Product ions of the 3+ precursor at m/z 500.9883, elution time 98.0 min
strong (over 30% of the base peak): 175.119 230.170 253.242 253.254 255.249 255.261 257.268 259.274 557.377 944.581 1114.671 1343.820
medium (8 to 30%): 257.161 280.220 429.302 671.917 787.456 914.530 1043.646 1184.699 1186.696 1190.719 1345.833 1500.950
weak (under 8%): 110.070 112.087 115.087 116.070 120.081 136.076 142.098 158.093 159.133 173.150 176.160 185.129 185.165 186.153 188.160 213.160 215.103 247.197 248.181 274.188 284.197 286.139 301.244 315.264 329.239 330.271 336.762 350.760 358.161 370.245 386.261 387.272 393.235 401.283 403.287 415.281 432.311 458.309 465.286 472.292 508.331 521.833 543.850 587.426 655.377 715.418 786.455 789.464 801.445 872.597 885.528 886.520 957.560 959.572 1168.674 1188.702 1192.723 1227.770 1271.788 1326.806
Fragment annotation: 175.12 -> y1 | 274.19 -> y2 | 387.27 -> y3 | 458.31 -> y4 | 557.38 -> y5 | 801.45 -> y7 | 914.53 -> y8 | 587.43 -> b1 | 350.76 -> b2^2 | 415.28 -> b3^2 | 944.58 -> b4 | 1043.65 -> b5 | 1227.77 -> b7 | 158.09 -> y1-NH3 | 257.16 -> y2-NH3 | 370.25 -> y3-NH3 | 655.38 -> y6-NH3 | 1500.95 -> precursor | 284.20 -> int. VAL | 286.14 -> int. DVA | 358.16 -> int. LED | 112.09 -> immonium R-NH3 | 230.17 -> intact tag
Best hit: [+229.1629]-K[+229.1629]LEDVALVR
Confidence in the match: 99%
Other candidates: none found
Chemical formula: C62[13C]8H123N15[15N]2O18
Calculated monoisotopic mass: 1499.9441 Da
Matched intensity: 33%
Bonds covered: 8 of 8
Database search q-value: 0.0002
Observed mass: 1499.943 Da
Order not shown by the fragments: none

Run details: The analysed material came from Mytilus galloprovincialis. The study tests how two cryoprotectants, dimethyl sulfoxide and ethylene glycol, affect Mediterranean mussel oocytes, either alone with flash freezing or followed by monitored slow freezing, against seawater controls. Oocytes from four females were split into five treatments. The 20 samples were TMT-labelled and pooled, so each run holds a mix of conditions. Recorded for this sample: material: oocytes; multiplexed conditions: seawater control, DMSO 1.5 M, ethylene glycol 1.5 M, each cryoprotectant with flash freezing or monitored slow freezing; fraction: 5. Protease: trypsin. Spectrometer: LTQ Orbitrap Elite.